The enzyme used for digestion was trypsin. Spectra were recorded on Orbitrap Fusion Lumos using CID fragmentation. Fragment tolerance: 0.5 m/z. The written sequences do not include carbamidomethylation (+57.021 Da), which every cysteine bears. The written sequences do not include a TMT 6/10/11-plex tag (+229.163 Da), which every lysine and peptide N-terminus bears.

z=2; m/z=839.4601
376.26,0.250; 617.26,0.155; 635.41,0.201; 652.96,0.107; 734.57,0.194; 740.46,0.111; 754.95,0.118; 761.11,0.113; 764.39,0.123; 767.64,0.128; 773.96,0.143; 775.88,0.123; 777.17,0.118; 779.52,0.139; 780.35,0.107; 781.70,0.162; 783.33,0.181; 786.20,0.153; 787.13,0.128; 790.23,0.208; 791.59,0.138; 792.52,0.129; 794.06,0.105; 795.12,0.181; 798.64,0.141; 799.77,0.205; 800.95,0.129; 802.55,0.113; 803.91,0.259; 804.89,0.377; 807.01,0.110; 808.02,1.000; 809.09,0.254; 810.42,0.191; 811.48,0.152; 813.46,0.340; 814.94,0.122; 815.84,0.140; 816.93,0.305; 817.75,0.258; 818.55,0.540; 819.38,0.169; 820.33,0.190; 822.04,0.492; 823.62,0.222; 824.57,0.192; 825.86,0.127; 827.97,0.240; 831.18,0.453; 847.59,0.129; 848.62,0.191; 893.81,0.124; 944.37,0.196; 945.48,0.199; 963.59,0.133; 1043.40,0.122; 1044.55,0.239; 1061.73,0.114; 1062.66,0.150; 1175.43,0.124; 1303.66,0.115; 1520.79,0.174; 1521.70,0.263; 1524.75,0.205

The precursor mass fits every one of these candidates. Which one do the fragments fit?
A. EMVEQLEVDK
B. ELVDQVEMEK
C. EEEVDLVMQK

Selected: C, EEEVDLVMQK.

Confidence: 0.98
Assigned peaks:
376.26,y1 +K
635.41,y3 +MQ
734.57,y4 +V
847.59,y5 +L
1061.73,y7 +VD
617.26,b3 +EEE
944.37,b6 +VDL
1043.40,b7 +V
945.48,y6-NH3
1044.55,y7-NH3
813.46,b5-H2O